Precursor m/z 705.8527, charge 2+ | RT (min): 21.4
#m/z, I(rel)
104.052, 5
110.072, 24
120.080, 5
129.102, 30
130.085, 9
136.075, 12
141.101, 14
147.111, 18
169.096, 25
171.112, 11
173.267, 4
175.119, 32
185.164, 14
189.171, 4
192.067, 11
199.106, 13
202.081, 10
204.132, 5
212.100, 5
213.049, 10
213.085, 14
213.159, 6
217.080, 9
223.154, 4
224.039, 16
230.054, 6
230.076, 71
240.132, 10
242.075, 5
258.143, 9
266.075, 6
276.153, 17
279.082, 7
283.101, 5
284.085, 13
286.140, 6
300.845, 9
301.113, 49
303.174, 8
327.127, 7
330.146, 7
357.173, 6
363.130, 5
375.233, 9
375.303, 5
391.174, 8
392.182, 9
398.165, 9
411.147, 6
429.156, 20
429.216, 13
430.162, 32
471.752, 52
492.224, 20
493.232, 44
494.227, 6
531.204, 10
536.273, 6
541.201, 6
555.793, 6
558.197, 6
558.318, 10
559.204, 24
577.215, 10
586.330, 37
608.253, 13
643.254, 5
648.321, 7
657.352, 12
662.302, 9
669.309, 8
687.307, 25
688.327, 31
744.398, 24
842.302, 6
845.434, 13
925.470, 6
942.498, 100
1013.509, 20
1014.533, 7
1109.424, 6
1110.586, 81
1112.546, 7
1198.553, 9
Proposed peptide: NDAPAPTSAPSVQR (very high, 99%)
Elemental formula: C58H95N19O22
Monoisotopic mass: 1409.6899 Da
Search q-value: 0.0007
Neutral mass: 1409.691 Da
Order taken from the database: N1-D2, P6-T7, S8-A9, P10-V12
Peaks accounted for:
m/z 175.119: y1
m/z 303.174: y2
m/z 586.330: y5
m/z 744.398: y7
m/z 942.498: y9
m/z 471.752: y9++
m/z 1110.586: y11
m/z 555.793: y11++
m/z 230.076: b2
m/z 301.113: b3
m/z 398.165: b4
m/z 925.470: y9-NH3
m/z 213.049: b2-NH3
m/z 283.101: b3-H2O
m/z 284.085: b3-NH3
m/z 202.081: a2
m/z 141.101: int AP-CO
m/z 169.096: int AP
m/z 171.112: int PT-CO
m/z 199.106: int PT
m/z 240.132: int APA
m/z 286.140: int PTS
m/z 357.173: int APTS

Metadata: Proteins were proteolysed with trypsin. Analysis was carried out on Q Exactive HF.